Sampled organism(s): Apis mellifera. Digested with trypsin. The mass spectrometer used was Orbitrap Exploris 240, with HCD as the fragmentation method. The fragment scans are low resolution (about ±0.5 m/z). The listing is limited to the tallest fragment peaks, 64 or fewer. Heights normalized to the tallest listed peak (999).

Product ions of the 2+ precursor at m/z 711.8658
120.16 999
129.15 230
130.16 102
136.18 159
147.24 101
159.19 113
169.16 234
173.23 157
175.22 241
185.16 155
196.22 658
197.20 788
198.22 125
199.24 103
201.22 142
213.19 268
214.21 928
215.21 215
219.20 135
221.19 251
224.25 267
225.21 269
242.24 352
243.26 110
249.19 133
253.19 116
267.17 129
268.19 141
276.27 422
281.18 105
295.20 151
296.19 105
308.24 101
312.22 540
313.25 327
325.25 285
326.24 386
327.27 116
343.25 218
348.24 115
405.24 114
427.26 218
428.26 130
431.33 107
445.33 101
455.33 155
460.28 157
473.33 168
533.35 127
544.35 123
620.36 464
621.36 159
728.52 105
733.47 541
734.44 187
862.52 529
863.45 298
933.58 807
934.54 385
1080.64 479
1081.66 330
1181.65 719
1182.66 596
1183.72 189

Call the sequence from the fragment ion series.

A neutral mass of 1421.717 Da follows from the precursor at m/z 711.8658 with charge 2+.

Series: y; read from: C-terminus; start: water plus a proton (19.018):
y1 175.22: +156.20 = R
y2 276.27: +101.05 = T
y3 405.24: +128.97 = E
y4 533.35: +128.11 = K/Q
y5 620.36: +87.01 = S
y6 733.47: +113.11 = L/I
y7 862.52: +129.05 = E
y8 933.58: +71.06 = A
y9 1080.64: +147.06 = F
y10 1181.65: +101.01 = T
Remaining mass between the last y ion and MH+: 241.07 = maybe K/Q + L/I; order not shown

The b ladder begins at 1.007 (a proton) and is read from the N-terminus:
b2 242.24: +241.23 = maybe K/Q + L/I; order not shown
b3 343.25: +101.01 = T

So far the sequence reads [241.23]TFAELS(K/Q)ETR, with masses in place of the unread parts. L = Leu or Ile.

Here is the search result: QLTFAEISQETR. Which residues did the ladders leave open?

Gap 241.23 -> QL (241.143)
Calculated mass 1421.715 Da; observed 1421.717 Da.

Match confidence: confident
Matched peaks:
m/z 175.22: y(1)
m/z 276.27: y(2)
m/z 405.24: y(3)
m/z 533.35: y(4)
m/z 620.36: y(5)
m/z 733.47: y(6)
m/z 862.52: y(7)
m/z 933.58: y(8)
m/z 1080.64: y(9)
m/z 1181.65: y(10)
m/z 242.24: b(2)
m/z 343.25: b(3)
m/z 224.25: b(2)-H2O
m/z 225.21: b(2)-NH3
m/z 325.25: b(3)-H2O
m/z 326.24: b(3)-NH3
m/z 473.33: b(4)-NH3
m/z 544.35: b(5)-NH3
m/z 214.21: a(2)
m/z 120.16: imm(F)
m/z 621.36: y(5) 13C
m/z 734.44: y(6) 13C
m/z 863.45: y(7) 13C
m/z 934.54: y(8) 13C
m/z 1081.66: y(9) 13C
m/z 1182.66: y(10) 13C